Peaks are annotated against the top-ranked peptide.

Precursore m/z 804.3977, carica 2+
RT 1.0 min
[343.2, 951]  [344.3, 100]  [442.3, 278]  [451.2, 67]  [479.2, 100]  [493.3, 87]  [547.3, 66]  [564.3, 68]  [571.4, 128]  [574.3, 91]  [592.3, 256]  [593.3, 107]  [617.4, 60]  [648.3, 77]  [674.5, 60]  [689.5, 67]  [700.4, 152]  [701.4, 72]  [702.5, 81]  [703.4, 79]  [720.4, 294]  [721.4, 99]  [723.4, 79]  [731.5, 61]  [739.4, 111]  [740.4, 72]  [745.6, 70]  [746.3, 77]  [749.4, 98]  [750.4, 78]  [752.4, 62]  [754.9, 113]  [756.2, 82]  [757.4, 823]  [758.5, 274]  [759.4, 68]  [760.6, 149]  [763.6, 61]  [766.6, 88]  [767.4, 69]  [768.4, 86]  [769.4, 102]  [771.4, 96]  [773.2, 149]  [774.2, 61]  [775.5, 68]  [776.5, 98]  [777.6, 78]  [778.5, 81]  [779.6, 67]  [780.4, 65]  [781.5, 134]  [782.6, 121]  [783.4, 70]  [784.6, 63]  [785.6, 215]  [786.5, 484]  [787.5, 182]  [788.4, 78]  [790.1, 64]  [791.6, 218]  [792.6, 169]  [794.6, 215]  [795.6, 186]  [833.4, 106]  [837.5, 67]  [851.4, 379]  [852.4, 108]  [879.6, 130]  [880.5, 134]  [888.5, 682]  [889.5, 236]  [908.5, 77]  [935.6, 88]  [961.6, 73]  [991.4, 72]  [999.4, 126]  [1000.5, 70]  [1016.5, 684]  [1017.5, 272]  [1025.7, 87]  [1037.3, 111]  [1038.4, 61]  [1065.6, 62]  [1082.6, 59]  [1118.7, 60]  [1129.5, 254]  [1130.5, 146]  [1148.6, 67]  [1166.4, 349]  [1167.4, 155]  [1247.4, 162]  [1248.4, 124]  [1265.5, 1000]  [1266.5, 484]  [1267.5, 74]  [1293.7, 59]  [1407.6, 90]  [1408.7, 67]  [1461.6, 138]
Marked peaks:
343.2: y3
442.3: y4
451.2: a4
479.2: b4
564.3: a5
571.4: y5
574.3: b5-H2O
592.3: b5
593.3: b5 iso1
700.4: y6
701.4: y6 iso1
720.4: b6
721.4: b6 iso1
739.4: y7-H2O
754.9: y13++
757.4: y7
758.5: y7 iso1
833.4: b7-H2O
851.4: b7
852.4: b7 iso1
888.5: y8
889.5: y8 iso1
908.5: b8
1016.5: y9
1017.5: y9 iso1
1037.3: b9
1038.4: b9 iso1
1129.5: y10
1130.5: y10 iso1
1148.6: b10-H2O
1166.4: b10
1167.4: b10 iso1
1265.5: b11
1266.5: b11 iso1
1407.6: y12
1408.7: y12 iso1
1461.6: b13
Candidate sequences:
* VTDYLQMGQ(+0.98)EVPVK: near certain, 99%
Modified residues: deamidation on Q9
Matched intensity: 60%
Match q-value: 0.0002

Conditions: Proteins were subjected to digestion with trypsin. Spectra were acquired on LTQ Orbitrap Velos. Expect fragment mass errors of up to 0.5 m/z.